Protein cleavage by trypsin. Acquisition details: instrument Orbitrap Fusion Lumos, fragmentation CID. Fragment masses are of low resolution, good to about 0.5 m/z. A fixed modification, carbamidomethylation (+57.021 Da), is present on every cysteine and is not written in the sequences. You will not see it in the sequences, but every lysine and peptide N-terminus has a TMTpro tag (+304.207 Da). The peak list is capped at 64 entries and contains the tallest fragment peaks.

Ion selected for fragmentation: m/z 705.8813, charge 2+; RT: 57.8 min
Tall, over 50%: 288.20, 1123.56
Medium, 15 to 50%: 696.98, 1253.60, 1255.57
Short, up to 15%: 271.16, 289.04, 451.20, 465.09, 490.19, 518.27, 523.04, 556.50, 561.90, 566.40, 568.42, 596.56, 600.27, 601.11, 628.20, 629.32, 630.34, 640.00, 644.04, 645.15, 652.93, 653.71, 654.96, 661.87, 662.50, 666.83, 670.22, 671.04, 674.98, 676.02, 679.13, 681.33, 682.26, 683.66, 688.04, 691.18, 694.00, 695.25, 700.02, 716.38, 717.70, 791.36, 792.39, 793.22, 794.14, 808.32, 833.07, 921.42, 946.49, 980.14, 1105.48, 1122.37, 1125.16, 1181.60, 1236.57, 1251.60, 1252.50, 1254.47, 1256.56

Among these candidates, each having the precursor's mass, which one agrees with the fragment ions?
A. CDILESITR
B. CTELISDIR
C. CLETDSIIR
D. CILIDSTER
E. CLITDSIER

The peptide is CTELISDIR (B). Matching the b and y ions to the spectrum gives 3 for A, 11 for B, 7 for C, 5 for D and 6 for E.

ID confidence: confident, 98%
Explained peaks: [(271.16, "y2-NH3"), (288.20, "y2"), (490.19, "y4"), (695.25, "b3"), (696.98, "precursor-H2O²⁺"), (716.38, "y6"), (808.32, "b4"), (921.42, "b5"), (946.49, "y8"), (1105.48, "b7-H2O"), (1123.56, "b7"), (1236.57, "b8")]